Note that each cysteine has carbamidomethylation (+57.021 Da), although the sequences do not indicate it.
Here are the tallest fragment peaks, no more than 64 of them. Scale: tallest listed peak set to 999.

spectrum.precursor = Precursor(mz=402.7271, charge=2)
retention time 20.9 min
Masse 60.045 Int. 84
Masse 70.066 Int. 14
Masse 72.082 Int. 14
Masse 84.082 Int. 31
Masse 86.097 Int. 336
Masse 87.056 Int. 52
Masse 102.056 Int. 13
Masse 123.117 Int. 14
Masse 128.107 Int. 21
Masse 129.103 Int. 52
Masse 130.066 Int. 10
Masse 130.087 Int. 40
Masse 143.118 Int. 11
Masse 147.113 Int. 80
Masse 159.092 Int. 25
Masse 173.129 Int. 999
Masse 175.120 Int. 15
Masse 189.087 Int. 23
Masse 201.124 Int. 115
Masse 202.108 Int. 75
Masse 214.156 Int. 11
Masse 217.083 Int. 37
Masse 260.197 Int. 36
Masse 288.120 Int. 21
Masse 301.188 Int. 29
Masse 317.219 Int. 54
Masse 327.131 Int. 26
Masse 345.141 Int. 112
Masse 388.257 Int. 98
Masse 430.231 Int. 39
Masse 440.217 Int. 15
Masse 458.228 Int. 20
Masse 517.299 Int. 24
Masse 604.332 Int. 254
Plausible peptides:
- SLSEAGIK (secure)
Intensity explained: 86% | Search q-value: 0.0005 | From protein: Thymidylate synthase (FUG_LOCUS257824, A0A4E9DYF5) | Protein positions: 98-105 | Taxon: Gibberella zeae | Neutral mass: 803.440 Da | Order taken from the database: S1-L2
Assigned peaks: 173.129 -> a2 | 86.097 -> Imm-L/I | 604.332 -> y6 | 201.124 -> b2 | 345.141 -> int. SEAG | 388.257 -> y4 | 60.045 -> a1 | 147.113 -> y1 | 317.219 -> y3 | 129.103 -> y1-H2O | 130.087 -> y1-NH3 | 217.083 -> int. SE | 260.197 -> y2 | 84.082 -> Imm-K-NH3 | 517.299 -> y5 | 189.087 -> int. SE-CO | 288.120 -> int. SEA | 102.056 -> Imm-E

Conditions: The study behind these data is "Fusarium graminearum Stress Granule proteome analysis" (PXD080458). The sample was obtained from Fusarium graminearum. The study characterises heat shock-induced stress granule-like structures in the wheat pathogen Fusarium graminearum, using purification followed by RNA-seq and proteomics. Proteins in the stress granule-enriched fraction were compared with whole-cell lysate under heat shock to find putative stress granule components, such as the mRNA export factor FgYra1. Sample conditions: extract: stress granule-enriched fraction. The proteins had been digested by trypsin. Instrument: Q Exactive.